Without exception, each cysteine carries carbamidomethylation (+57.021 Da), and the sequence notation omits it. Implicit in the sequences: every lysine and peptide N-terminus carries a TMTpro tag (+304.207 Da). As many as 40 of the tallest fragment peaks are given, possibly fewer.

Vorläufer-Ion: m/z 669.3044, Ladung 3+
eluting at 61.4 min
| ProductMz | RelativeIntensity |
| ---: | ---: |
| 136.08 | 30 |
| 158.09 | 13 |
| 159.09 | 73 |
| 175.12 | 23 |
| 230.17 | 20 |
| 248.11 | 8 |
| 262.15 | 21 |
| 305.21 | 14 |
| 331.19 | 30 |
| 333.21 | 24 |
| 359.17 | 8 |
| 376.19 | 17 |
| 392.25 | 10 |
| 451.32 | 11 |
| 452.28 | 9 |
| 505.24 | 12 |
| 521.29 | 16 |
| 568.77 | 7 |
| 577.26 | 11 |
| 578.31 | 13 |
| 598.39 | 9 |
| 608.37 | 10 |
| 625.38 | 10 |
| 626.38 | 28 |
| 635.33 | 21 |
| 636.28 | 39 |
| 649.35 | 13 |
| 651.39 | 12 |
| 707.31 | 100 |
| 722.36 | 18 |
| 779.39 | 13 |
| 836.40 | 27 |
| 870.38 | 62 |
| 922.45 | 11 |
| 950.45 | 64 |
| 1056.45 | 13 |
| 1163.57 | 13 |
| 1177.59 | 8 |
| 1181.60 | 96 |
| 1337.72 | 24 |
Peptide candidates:
1. SEGGSGGNWYAMENSR (99%)
Mods: only the fixed ones; Calculated monoisotopic mass: 2004.8920 Da; Cleavages seen: 15 of 15; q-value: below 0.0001; Residues whose order the peaks leave open: none
Peak identities:
* 136.08 = immonium Y
* 158.09 = y(1)-NH3
* 159.09 = immonium W
* 175.12 = y(1)
* 262.15 = y(2)
* 305.21 = cleaved tag
* 359.17 = y(3)-NH3
* 376.19 = y(3)
* 392.25 = b(1)
* 505.24 = y(4)
* 521.29 = b(2)
* 578.31 = b(3)
* 635.33 = b(4)
* 636.28 = y(5)
* 707.31 = y(6)
* 722.36 = b(5)
* 779.39 = b(6)
* 836.40 = b(7)
* 870.38 = y(7)
* 922.45 = a(8)
* 950.45 = b(8)
* 1056.45 = y(8)

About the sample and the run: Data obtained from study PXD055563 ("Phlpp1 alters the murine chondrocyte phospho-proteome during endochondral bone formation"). Sample from Mus musculus. Experimental condition: material: chondrocytes; extract: total protein (unenriched); fraction: 05. Proteins were cut into peptides with trypsin. Instrument = Orbitrap Fusion Lumos.